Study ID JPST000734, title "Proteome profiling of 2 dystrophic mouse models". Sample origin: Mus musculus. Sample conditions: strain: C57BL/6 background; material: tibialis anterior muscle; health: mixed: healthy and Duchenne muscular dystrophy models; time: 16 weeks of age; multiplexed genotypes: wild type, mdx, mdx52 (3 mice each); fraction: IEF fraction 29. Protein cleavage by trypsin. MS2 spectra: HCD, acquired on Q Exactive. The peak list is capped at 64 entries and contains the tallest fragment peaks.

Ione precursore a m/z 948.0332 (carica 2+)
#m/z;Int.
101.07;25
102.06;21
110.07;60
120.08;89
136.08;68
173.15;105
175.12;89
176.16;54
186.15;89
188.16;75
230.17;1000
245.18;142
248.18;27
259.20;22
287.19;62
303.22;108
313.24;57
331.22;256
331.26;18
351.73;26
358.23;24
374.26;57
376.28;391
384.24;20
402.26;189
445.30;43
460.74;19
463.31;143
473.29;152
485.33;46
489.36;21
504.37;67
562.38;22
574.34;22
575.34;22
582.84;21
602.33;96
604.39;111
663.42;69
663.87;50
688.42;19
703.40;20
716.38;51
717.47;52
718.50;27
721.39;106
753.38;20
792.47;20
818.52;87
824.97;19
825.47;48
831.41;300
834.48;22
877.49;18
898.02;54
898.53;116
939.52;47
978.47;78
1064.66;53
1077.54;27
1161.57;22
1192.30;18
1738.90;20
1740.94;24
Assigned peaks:
y1 +K[+229.1629]	376.28
y2 +K[+100.0160]	604.39
y3 +L	717.47
y4 +T	818.52
y6 +FV	1064.66
b1 +[+229.1629]-T	331.22
b2 +A	402.26
b3 +A	473.29
b4 +E	602.33
b5 +N	716.38
b6 +D	831.41
b7 +F	978.47
b8 +V	1077.54
b2-H2O	384.24
a1	303.22
a2	374.26
a3	445.30
a4	574.34
parent-NH3++	939.52
imm(E)	102.06
imm(F)	120.08
cleaved tag	230.17
Top hit: [+229.1629]-TAAENDFVTLK[+100.0160]K[+229.1629]
Probability correct: 90%
Calculated mass: 1894.0453 Da
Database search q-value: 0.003
Protein match: Keratin, type II cytoskeletal 2 epidermal (KRT2, P35908)
Protein positions: 276-287
Organism: Homo sapiens
Order not shown by the fragments: none